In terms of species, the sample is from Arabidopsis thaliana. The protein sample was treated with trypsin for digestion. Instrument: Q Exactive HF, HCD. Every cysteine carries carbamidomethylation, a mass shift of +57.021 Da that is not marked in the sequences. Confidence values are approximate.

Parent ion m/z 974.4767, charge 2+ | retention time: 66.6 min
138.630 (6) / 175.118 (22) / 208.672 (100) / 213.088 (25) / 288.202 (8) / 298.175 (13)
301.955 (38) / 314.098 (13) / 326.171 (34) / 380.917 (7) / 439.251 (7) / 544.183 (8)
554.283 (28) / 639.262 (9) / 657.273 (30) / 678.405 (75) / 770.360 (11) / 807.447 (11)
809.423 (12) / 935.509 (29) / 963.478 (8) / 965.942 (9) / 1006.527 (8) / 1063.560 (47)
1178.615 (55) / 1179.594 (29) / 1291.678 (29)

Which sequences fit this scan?
DSEPDIIDGAGAEPGHVIR
Estimated confidence: 0.99
Runners-up: none found

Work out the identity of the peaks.
678.405 (y6); 1063.560 (y11); 326.171 (internal-PDI); 657.273 (b6); 1291.678 (y13); 935.509 (y9); 554.283 (internal-PDIID); 213.088 (internal-PD); 175.118 (y1); 314.098 (b3-H2O); 807.447 (y7); 770.360 (b7); 639.262 (b6-H2O); 288.202 (y2); 544.183 (b5); 1006.527 (y10)

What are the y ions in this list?
y1, y2, y6, y7, y9, y10, y11 and y13.

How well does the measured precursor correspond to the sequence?
theoretical_mz=974.4740; error=+2.8 ppm.

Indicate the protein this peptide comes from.
Shaggy-related protein kinase kappa (ASK10, Q39019), residues 49 to 67 (not unique: other genes encoding it, 2).

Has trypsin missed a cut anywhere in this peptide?
The peptide contains none.